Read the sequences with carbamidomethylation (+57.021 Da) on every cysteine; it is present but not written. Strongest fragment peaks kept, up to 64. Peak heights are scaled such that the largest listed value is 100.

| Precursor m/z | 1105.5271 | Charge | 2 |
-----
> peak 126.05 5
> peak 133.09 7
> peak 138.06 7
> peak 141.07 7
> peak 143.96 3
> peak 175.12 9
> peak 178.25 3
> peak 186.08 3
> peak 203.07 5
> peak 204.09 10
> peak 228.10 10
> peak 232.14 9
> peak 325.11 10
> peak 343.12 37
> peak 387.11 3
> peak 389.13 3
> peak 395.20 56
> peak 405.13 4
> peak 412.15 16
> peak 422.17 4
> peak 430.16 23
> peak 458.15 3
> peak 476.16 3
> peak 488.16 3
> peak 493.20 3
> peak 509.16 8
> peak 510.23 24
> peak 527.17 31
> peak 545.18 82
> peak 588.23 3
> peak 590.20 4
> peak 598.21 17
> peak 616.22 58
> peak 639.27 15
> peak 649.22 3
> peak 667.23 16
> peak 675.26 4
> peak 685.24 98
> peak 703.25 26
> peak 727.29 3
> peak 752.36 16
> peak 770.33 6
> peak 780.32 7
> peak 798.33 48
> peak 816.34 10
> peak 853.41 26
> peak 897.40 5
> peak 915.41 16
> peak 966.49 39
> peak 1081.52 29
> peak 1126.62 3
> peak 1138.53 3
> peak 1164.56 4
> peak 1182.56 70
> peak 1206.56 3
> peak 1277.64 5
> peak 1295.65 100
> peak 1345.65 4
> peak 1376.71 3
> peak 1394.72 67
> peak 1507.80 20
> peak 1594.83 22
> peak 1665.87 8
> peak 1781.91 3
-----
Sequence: (+26.02)-GGSDSDASLVITDLTLEDYGR - 0.90
Precursor mass error: +0.5 ppm
Cleavages seen: 19 of 20
Protein match: Hyaluronan and proteoglycan link protein 1 (HAPLN1, P10915)
Residues: 116-136
Protein's organism: Homo sapiens
Precursor neutral mass: 2209.040 Da
Marked peaks:
mz,ion
141.07,b2
175.12,y1
203.07,SD internal
228.10,b3
232.14,y2
325.11,b4-H2O
343.12,b4
389.13,DSDA internal
395.20,y3
405.13,SDSD internal
412.15,b5-H2O
430.16,b5
493.20,y4-NH3
510.23,y4
527.17,b6-H2O
545.18,b6
588.23,a7
598.21,b7-H2O
616.22,b7
639.27,y5
675.26,a8
685.24,b8-H2O
703.25,b8
752.36,y6
798.33,b9-H2O
816.34,b9
853.41,y7
897.40,b10-H2O
915.41,b10
966.49,y8
1081.52,y9
1164.56,y10-H2O
1182.56,y10
1277.64,y11-H2O
1295.65,y11
1376.71,y12-H2O
1394.72,y12
1507.80,y13
1594.83,y14
1665.87,y15

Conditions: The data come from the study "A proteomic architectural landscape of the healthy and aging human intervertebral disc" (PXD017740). The material is from Homo sapiens. Conditions of this sample: material: intervertebral disc; extract: 4M guanidine hydrochloride extract, tryptic peptides; fraction: high pH reversed-phase fraction 2. Cleaved with trypsin. MS2 spectra: HCD, acquired on Orbitrap Fusion Lumos.